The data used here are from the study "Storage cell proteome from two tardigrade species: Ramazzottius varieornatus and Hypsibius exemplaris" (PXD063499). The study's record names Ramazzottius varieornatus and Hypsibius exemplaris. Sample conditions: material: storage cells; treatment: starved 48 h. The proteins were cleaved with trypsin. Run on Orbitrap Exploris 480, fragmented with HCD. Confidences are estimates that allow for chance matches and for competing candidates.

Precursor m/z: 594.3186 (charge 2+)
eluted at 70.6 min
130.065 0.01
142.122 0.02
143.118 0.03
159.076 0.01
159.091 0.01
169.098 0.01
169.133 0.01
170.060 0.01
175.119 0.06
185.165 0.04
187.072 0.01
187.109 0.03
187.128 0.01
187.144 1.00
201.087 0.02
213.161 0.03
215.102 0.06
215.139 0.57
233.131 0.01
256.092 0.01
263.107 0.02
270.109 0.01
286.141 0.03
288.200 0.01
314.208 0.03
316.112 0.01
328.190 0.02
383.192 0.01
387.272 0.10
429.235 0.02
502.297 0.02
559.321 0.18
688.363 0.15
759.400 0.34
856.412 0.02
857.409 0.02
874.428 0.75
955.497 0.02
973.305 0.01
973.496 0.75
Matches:
- TLVDAEGDVLR (near certain, 99%)
Elemental formula: C50H86N14O19
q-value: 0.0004
Neutral mass: 1186.623 Da
Labelled peaks:
130.065 0.01 [?]
142.122 0.02 [?]
143.118 0.03 [?]
159.076 0.01 [int(DA-CO)]
159.091 0.01 [?]
169.098 0.01 [?]
169.133 0.01 [?]
170.060 0.01 [?]
175.119 0.06 [y1]
185.165 0.04 [int(LV-CO)]
187.072 0.01 [int(DA)]
187.109 0.03 [int(VD-CO)]
187.128 0.01 [?]
187.144 1.00 [a2]
201.087 0.02 [int(AE)]
213.161 0.03 [int(LV)]
215.102 0.06 [int(VD)]
215.139 0.57 [b2]
233.131 0.01 [?]
256.092 0.01 [?]
263.107 0.02 [?]
270.109 0.01 [?]
286.141 0.03 [int(VDA)]
288.200 0.01 [y2]
314.208 0.03 [b3]
316.112 0.01 [int(DAE)]
328.190 0.02 [int(LVD)]
383.192 0.01 [?]
387.272 0.10 [y3]
429.235 0.02 [b4]
502.297 0.02 [y4]
559.321 0.18 [y5]
688.363 0.15 [y6]
759.400 0.34 [y7]
856.412 0.02 [y8-H2O]
857.409 0.02 [y8-NH3]
874.428 0.75 [y8]
955.497 0.02 [?]
973.305 0.01 [?]
973.496 0.75 [y9]